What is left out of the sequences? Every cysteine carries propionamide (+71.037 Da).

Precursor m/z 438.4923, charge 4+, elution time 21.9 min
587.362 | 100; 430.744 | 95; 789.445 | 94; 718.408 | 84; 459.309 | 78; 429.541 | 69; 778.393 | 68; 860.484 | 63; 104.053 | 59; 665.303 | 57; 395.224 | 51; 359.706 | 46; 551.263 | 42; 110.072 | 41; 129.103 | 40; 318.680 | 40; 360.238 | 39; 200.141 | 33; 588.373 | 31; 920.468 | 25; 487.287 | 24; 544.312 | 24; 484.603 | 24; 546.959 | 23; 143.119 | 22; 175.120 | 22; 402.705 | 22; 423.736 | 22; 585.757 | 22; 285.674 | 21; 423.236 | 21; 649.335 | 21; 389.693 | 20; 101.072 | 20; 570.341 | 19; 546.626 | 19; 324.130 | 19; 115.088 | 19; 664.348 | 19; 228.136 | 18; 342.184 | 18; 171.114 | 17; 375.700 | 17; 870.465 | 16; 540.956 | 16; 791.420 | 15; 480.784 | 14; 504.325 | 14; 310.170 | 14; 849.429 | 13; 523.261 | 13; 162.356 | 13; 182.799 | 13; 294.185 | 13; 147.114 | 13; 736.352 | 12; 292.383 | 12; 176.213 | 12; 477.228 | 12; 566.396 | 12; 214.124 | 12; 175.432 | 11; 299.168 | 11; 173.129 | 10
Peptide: IGEHNINIAAMQVGRK (confidence 99%)
PTMs: none | Chemical formula: C74H127N25O22S | Precursor mass error: +5.3 ppm | Cleavages seen: 13 of 15 | Observed mass: 1749.940 Da | Cleavage: one end was not made by the enzyme | Order taken from the database: H4-N5, G14-R15
Peak assignments: 147.11 [y1], 360.24 [y3], 459.31 [y4], 587.36 [y5], 294.19 [y5(2+)], 718.41 [y6], 359.71 [y6(2+)], 789.45 [y7], 395.22 [y7(2+)], 860.48 [y8], 430.74 [y8(2+)], 487.29 [y9(2+)], 544.31 [y10(2+)], 484.60 [y13(3+)], 546.63 [y15(3+)], 171.11 [b2], 551.26 [b5], 664.35 [b6], 778.39 [b7], 389.69 [b7(2+)], 129.10 [y1-H2O], 570.34 [y5-NH3], 285.67 [y5-NH3(2+)], 143.12 [a2], 523.26 [a5], 200.14 [internal-NI-CO], 228.14 [internal-NI], 324.13 [internal-GEH], 101.07 [imm. Q], 104.05 [imm. M], 110.07 [imm. H], 546.96 [y15(3+) M+1]

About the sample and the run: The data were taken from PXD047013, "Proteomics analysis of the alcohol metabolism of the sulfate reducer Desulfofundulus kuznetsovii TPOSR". Sample from Desulfofundulus sp. TPOSR. The sample: strain: TPOSR (DSM 110707); genome: GCF_011393055.1; material: cells; treatment: lactate (20 mM) as electron donor; time: mid-exponential phase. The protease here was trypsin. Data were collected with HCD fragmentation on Orbitrap Exploris 480.